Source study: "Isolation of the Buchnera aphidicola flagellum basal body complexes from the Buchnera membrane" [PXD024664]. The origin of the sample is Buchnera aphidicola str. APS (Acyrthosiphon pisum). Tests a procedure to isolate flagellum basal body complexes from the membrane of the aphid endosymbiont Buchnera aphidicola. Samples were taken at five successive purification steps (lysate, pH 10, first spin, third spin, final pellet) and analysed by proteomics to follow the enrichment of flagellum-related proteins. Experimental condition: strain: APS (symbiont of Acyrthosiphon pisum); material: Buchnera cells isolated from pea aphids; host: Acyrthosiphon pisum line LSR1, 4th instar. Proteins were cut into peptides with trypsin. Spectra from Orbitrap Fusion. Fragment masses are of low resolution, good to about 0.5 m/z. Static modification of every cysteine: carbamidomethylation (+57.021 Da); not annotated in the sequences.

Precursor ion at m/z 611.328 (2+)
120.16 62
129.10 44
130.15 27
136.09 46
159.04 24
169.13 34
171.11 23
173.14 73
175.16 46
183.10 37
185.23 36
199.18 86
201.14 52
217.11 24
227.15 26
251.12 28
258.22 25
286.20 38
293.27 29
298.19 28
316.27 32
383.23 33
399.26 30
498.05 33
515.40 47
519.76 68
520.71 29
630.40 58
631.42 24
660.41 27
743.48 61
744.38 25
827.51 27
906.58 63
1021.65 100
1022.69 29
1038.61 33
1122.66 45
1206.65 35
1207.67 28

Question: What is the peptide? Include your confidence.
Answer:
#1 VTDYIDNIIR | 99%

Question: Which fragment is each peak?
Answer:
- 1021.65: y8
- 173.14: a2
- 906.58: y7
- 743.48: y6
- 630.40: y5
- 201.14: b2
- 515.40: y4
- 136.09: Y immonium
- 175.16: y1
- 1122.66: y9
- 183.10: b2-H2O
- 316.27: b3
- 1022.69: y8 isotope
- 298.19: b3-H2O
- 744.38: y6 isotope
- 631.42: y5 isotope